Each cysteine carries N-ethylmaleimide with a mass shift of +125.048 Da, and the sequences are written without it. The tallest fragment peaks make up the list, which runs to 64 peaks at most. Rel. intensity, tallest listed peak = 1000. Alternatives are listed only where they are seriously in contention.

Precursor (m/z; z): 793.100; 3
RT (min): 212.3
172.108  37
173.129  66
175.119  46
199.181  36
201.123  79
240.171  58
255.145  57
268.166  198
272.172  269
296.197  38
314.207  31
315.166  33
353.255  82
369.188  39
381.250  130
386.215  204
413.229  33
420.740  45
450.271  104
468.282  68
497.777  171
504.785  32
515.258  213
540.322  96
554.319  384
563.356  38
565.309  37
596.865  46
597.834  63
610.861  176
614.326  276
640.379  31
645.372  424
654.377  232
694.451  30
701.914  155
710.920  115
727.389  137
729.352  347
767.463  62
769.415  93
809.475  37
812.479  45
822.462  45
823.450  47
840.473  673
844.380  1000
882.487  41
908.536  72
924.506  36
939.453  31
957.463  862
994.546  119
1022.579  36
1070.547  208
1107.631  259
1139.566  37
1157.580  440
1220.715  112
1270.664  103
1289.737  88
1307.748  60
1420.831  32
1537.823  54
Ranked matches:
#1 KFHSQVIPGLLSLLDDVENPR (prob. 0.99)
Modifications: none
Calculated mass: 2376.2801 Da
Matched intensity: 91%
Backbone bonds with an ion: 15 of 20
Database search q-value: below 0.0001
Source protein: FI07923p (Karybeta3, Q9VN44)
Position in protein: 438-458
Species: Drosophila melanogaster
Precursor neutral mass: 2376.278 Da
Order not shown by the fragments: K1-H3, S4-V6, P8-G9
Ion assignments: 175.119 [y1], 272.172 [y2], 386.215 [y3], 515.258 [y4], 614.326 [y5], 729.352 [y6], 844.380 [y7], 957.463 [y8], 1070.547 [y9], 1157.580 [y10], 1270.664 [y11], 1537.823 [y14], 769.415 [y14++], 413.229 [b3], 727.389 [b6], 840.473 [b7], 420.740 [b7++], 994.546 [b9], 497.777 [b9++], 1107.631 [b10], 554.319 [b10++], 1220.715 [b11], 610.861 [b11++], 1307.748 [b12], 654.377 [b12++], 1420.831 [b13], 710.920 [b13++], 767.463 [b14++], 882.487 [b16++], 255.145 [y2-NH3], 369.188 [y3-NH3], 939.453 [y8-H2O], 1139.566 [y10-H2O], 822.462 [b7-H2O], 823.450 [b7-NH3], 1289.737 [b12-H2O], 645.372 [b12-H2O++], 701.914 [b13-H2O++], 812.479 [a7], 173.129 [internal LS-CO], 201.123 [internal LS], 268.166 [internal IPG], 296.197 [internal LLS-H2O], 314.207 [internal LLS], 315.166 [internal SQV], 381.250 [internal IPGL], 468.282 [internal PGLLS]

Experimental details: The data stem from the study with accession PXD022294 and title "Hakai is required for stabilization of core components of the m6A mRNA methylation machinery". The origin of the sample is Drosophila melanogaster. Protein cleavage by trypsin. Measured on Q Exactive Plus (HCD).